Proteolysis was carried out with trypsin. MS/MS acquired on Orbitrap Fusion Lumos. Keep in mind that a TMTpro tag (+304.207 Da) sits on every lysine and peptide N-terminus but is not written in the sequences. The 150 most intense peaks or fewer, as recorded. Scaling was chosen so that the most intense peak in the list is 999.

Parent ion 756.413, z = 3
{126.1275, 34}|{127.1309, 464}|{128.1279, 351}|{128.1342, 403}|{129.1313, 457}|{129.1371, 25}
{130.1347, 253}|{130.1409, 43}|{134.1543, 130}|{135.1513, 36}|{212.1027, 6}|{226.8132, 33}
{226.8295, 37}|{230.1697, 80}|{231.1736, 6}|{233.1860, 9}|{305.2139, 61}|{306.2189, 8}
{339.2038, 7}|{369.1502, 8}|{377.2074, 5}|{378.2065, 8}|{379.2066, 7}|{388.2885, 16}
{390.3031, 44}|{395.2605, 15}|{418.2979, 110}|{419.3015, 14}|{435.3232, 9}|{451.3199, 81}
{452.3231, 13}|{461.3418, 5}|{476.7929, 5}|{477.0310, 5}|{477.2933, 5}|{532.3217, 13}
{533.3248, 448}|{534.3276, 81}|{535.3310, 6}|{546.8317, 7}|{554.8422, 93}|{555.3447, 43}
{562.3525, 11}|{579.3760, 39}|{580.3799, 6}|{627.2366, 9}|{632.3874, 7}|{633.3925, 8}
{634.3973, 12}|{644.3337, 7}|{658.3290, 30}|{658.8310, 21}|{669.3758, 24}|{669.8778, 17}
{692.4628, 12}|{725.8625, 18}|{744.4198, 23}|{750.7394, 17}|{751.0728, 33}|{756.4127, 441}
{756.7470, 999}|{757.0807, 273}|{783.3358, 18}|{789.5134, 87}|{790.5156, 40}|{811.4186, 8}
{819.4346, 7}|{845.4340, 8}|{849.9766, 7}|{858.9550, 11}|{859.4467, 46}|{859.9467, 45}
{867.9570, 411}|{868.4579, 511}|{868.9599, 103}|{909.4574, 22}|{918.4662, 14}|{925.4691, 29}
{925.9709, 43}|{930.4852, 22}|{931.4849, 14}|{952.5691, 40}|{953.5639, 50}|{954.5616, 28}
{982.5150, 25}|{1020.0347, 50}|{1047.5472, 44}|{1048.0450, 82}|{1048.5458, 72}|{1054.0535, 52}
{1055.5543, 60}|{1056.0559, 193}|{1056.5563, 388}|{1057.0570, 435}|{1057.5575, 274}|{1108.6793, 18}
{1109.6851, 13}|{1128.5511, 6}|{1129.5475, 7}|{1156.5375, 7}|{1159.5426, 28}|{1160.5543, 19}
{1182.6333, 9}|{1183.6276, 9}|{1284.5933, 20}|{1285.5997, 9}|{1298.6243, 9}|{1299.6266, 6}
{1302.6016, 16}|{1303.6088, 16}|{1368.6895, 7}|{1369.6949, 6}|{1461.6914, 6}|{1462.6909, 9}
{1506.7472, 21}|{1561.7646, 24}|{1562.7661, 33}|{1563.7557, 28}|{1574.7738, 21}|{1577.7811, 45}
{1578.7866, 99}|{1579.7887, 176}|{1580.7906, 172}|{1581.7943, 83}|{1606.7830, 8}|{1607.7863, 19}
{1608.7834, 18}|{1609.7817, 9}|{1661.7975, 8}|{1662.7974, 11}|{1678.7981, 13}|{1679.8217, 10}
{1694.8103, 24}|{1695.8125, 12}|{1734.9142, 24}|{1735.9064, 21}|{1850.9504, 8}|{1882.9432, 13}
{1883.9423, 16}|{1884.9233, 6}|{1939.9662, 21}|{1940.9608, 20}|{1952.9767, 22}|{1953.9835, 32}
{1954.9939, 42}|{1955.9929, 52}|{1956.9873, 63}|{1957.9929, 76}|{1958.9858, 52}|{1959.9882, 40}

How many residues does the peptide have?
Length: 14 residues.

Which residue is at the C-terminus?
K, lysine.

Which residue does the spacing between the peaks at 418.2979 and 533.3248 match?
The separation is 115.0269, consistent with aspartate (D) at residue mass 115.0269.

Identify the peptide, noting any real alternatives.
IDPNGENDRYPLQK [very strong, 99%]

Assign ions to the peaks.
126.1275	tag reporter
127.1309	tag reporter
128.1279	tag reporter
128.1342	tag reporter
129.1313	tag reporter
129.1371	tag reporter
130.1347	tag reporter
130.1409	tag reporter
134.1543	tag reporter
135.1513	tag reporter
305.2139	cleaved tag
306.2189	cleaved tag 13C
339.2038	int(PLQ)
390.3031	a1
395.2605	y4²⁺
418.2979	b1
419.3015	b1 13C
451.3199	y1
452.3231	y1 13C
476.7929	y5²⁺
477.2933	y5²⁺ 13C
533.3248	b2
534.3276	b2 13C
535.3310	b2 13C2
554.8422	y6²⁺
555.3447	y6²⁺ 13C
562.3525	y2-NH3
579.3760	y2
580.3799	y2 13C
627.2366	int(PNGEND)
658.3290	b9²⁺
658.8310	b9²⁺ 13C
669.3758	y8²⁺
669.8778	y8²⁺ 13C
692.4628	y3
744.4198	b4
750.7394	p-NH3³⁺
751.0728	p-NH3³⁺ 13C
756.4127	p³⁺
756.7470	p³⁺ 13C
757.0807	p³⁺ 13C2
789.5134	y4
790.5156	y4 13C
819.4346	y11²⁺
858.9550	y12-H2O²⁺
859.4467	y12-NH3²⁺
859.9467	y12-NH3²⁺ 13C
867.9570	y12²⁺
868.4579	y12²⁺ 13C
868.9599	y12²⁺ 13C2
925.4691	y13²⁺
925.9709	y13²⁺ 13C
930.4852	b6
931.4849	b6 13C
952.5691	y5
1108.6793	y6
1109.6851	y6 13C
1159.5426	b8
1160.5543	b8 13C
1298.6243	b9-NH3
1299.6266	b9-NH3 13C
1461.6914	b10-NH3
1462.6909	b10-NH3 13C
1734.9142	y12
1735.9064	y12 13C

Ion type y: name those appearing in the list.
y1, y2, y3, y4, y5, y6, y8, y11, y12 and y13.

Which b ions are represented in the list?
b1, b2, b4, b6, b8 and b9.